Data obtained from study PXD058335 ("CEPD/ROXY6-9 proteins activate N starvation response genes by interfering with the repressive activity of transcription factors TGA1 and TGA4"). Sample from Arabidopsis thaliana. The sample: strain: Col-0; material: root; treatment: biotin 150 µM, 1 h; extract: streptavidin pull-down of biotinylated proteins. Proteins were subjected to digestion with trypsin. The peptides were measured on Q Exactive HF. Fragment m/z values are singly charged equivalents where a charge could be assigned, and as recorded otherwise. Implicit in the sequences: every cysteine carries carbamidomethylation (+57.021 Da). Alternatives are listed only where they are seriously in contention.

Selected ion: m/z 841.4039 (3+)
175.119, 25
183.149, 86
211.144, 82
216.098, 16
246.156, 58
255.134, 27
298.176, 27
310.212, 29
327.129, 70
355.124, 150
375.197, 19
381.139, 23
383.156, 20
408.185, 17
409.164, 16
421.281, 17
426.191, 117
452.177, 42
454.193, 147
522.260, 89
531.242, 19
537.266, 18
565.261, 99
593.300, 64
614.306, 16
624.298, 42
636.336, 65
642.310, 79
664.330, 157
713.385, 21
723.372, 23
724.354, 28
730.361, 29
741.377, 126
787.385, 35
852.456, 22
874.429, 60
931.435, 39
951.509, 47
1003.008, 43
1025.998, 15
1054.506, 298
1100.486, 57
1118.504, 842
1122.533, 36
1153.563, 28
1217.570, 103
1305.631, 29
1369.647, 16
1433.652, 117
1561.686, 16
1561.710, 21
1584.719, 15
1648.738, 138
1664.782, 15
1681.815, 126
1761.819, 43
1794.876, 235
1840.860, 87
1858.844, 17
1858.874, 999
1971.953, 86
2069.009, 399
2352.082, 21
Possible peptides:
  VAN[Ammonia-loss]GEPLPLSQSEVPM[Oxidation]SGHAFEAR, likely
Measured neutral mass: 2521.190 Da
Matched peaks: y1 (175.119), y2 (246.156), y3 (375.197), y5 (593.300), y6 (730.361), y7 (787.385), y10 (1118.504), y11 (1217.570), y13 (1433.652), y14 (1561.710), y15 (1648.738), y16 (1761.819), y17 (1858.874), y18 (1971.953), y19 (2069.009), y22 (2352.082), b5 (454.193), b7 (664.330), b13 (1305.631), y10-CH4SO (1054.506), y10-H2O (1100.486), y13-CH4SO (1369.647), y17-CH4SO (1794.876), y17-H2O (1840.860), y19-H2O++ (1025.998), a7 (636.336), int. PL-CO (183.149), int. PL (211.144), int. SQ (216.098), int. PLS (298.176), int. AN[Ammonia-loss]GE (355.124), int. N[Ammonia-loss]GEP (381.139), int. PLPL (421.281), int. PLSQSE (642.310)